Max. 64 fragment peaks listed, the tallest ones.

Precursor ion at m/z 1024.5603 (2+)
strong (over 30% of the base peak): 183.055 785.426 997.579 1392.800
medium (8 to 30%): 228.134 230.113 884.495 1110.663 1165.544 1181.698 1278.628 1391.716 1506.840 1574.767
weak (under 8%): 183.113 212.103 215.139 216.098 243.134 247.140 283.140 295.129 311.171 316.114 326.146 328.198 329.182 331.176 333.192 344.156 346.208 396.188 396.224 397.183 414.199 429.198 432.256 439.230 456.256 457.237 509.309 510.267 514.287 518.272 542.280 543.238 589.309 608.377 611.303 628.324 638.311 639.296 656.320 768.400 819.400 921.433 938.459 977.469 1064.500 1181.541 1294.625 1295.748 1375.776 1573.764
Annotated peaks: y4 432.256, y7 785.426, y8 884.495, y9 997.579, y10 1110.663, y11 1181.698, y12 1295.748, y13 1392.800, b6 656.320, b9 938.459, y7-NH3 768.400, y13-NH3 1375.776, b6-H2O 638.311, b6-NH3 639.296, b9-NH3 921.433, internal PN 212.103, internal PNA 283.140, internal GIQP 396.224, internal PNAIL 509.309, internal PQQGV 510.267, internal PNAILV 608.377
What it could be:
#1 IDEGIQPNAILVPQQGVTR, probability 90%
Modifications: none
Mass error: -0.1 ppm
Share of listed intensity explained: 56%
Bonds covered: 8 of 18

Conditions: The digestion used trypsin. The peptide ions were fragmented by HCD; the mass spectrometer was Q Exactive HF.